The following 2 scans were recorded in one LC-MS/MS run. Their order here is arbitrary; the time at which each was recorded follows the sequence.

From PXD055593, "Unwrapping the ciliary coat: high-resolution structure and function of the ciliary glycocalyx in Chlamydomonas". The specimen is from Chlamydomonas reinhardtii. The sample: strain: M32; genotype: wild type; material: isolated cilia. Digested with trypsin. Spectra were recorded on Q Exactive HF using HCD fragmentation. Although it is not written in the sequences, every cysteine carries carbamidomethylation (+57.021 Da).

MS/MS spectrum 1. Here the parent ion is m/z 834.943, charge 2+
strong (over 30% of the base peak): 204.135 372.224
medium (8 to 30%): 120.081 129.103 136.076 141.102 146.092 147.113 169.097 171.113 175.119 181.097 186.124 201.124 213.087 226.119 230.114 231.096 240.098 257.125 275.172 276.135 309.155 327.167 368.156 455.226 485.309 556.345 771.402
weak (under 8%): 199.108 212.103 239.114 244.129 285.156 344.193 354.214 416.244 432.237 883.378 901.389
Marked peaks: 147.113: y_1, 204.135: y_2, 275.172: y_3, 372.224: y_4, 485.309: y_5, 556.345: y_6, 199.108: b_2, 327.167: b_3, 455.226: b_4, 901.389: b_8, 129.103: y_1-H2O, 186.124: y_2-H2O, 354.214: y_4-H2O, 181.097: b_2-H2O, 309.155: b_3-H2O, 883.378: b_8-H2O, 171.113: a_2, 141.102: int PA-CO, 169.097: int PA, 201.124: int SL, 212.103: int TQ-H2O, 226.119: int PAG, 230.114: int TQ, 257.125: int QQ
Peptide matches:
- PTQQQCASLVALPAGK 99%
Eluted at 171.8 min

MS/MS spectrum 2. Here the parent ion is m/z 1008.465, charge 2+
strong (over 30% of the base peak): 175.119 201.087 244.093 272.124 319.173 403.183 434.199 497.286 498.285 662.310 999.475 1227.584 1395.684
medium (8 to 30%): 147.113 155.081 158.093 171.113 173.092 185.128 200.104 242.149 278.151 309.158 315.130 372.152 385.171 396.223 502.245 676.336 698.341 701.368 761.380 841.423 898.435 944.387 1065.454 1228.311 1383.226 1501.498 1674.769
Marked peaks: 175.119: y_1, 319.173: y_3, 434.199: y_4, 662.310: y_6, 761.380: y_7, 898.435: y_8, 999.475: y_9, 1227.584: y_11, 201.087: b_2, 272.124: b_3, 158.093: y_1-NH3, 173.092: a_2
Peptide matches:
- EAAASSGNTEVTHVLDDGSR 99%
Eluted at 94.6 min